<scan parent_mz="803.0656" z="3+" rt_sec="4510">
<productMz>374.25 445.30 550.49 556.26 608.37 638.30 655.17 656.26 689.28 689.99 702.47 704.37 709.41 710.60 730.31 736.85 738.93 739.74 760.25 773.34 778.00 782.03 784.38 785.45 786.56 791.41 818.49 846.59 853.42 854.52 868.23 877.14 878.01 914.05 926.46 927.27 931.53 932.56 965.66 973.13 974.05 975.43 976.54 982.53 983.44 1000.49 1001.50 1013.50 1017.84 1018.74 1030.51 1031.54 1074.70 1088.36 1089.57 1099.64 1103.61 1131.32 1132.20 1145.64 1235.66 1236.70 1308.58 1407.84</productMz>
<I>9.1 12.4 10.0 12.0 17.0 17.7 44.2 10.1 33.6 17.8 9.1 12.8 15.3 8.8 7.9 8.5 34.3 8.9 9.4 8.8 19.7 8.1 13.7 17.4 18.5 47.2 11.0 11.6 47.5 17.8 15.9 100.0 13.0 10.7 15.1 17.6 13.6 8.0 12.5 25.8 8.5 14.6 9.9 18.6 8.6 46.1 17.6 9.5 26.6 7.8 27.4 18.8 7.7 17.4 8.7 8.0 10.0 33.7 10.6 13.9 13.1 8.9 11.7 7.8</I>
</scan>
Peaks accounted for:
| m/z | ion |
|---|---|
| 374.25 | y3+ |
| 445.30 | y4+ |
| 550.49 | y10++ |
| 556.26 | b5+ |
| 608.37 | y5+ |
| 638.30 | b6-NH3+ |
| 655.17 | b11++ |
| 689.28 | y12++ |
| 704.37 | b12++ |
| 709.41 | y6+ |
| 710.60 | y6+ iso1 |
| 738.93 | y13++ |
| 778.00 | b13++ |
| 786.56 | y14-H2O++ |
| 818.49 | b7+ |
| 853.42 | y8+ |
| 854.52 | y8+ iso1 |
| 877.14 | y15++ |
| 926.46 | y16++ |
| 931.53 | b8+ |
| 932.56 | b8+ iso1 |
| 973.13 | b17-H2O++ |
| 1000.49 | y9+ |
| 1001.50 | y9+ iso1 |
| 1013.50 | b9-NH3+ |
| 1030.51 | b9+ |
| 1031.54 | b9+ iso1 |
| 1074.70 | b19++ |
| 1099.64 | y10+ |
| 1131.32 | b20++ |
| 1145.64 | b10+ or y20-H2O++ |
| 1308.58 | b11+ |
| 1407.84 | b12+ |
Possible peptides:
1. VDNNLVYLVDYVM[Oxidation]GSTYANLK (high, 99%)
Calculated mass: 2406.1777 Da | Precursor error: -1.1 ppm | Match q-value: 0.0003 | Precursor neutral mass: 2406.175 Da | Stretches of unproven order: V1-L5, D10-Y11, G14-S15

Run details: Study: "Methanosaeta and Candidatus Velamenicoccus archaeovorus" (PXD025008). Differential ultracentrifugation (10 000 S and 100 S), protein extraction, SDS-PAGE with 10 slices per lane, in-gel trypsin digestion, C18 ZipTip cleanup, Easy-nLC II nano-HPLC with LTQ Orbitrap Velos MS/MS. The sample: run type: fraction series; organism: Methanosaeta and Candidatus Velamenicoccus archaeovorus (enrichment culture); material: cells; medium: methanogenic medium with limonene as carbon source; extract: 10 000 S pellet (10kS cells); fraction: gel slice 10. Digestion of the proteins employed trypsin. Note that the data were acquired on LTQ Orbitrap Velos with CID fragmentation. MS2 resolution: low (0.5 m/z tolerance).